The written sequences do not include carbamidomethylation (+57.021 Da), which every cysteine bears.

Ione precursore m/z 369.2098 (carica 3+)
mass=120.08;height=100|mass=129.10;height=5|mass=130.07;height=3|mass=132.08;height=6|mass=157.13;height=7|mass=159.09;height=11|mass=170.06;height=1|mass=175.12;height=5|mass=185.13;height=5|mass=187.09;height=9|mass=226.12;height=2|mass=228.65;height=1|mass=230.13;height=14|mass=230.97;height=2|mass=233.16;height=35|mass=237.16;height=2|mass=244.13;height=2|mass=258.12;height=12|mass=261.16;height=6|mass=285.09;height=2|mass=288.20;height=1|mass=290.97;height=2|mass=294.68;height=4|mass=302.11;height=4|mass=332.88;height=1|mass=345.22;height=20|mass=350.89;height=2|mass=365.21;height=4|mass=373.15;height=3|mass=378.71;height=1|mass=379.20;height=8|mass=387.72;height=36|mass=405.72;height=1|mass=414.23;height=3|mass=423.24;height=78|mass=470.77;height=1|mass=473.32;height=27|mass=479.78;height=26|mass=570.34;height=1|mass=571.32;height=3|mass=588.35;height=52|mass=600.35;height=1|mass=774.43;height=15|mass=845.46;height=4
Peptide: FLAWDKGLR [99%]
Mods: none
Calculated monoisotopic mass: 1104.6080 Da
Mass error: -0.4 ppm
Matched intensity: 93%
Backbone bonds with an ion: 8 of 8
Order not fixed by the main ion series: none
Peak identities:
- 120.08: immonium F
- 423.24: y7²⁺
- 588.35: y5
- 387.72: y6²⁺
- 233.16: a2
- 473.32: y4
- 479.78: y8²⁺
- 345.22: y3
- 774.43: y6
- 230.13: int. AW-CO
- 258.12: int. AW
- 159.09: immonium W
- 379.20: y6-NH3²⁺
- 157.13: int. LA-CO
- 261.16: b2
- 175.12: y1
- 185.13: int. LA
- 845.46: y7
- 294.68: y5²⁺
- 302.11: int. WD
- 373.15: int. AWD
- 571.32: y5-NH3
- 414.23: y7-H2O²⁺
- 244.13: int. DK
- 237.16: y4²⁺
- 378.71: y6-H2O²⁺
- 228.65: y4-NH3²⁺
- 288.20: y2
- 570.34: y5-H2O
- 470.77: y8-H2O²⁺

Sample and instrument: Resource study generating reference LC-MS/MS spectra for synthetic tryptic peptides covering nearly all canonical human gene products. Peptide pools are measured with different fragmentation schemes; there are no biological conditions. Conditions of this sample: run type: standard. Fragmentation was carried out by HCD. Sample: chemically synthesised peptides.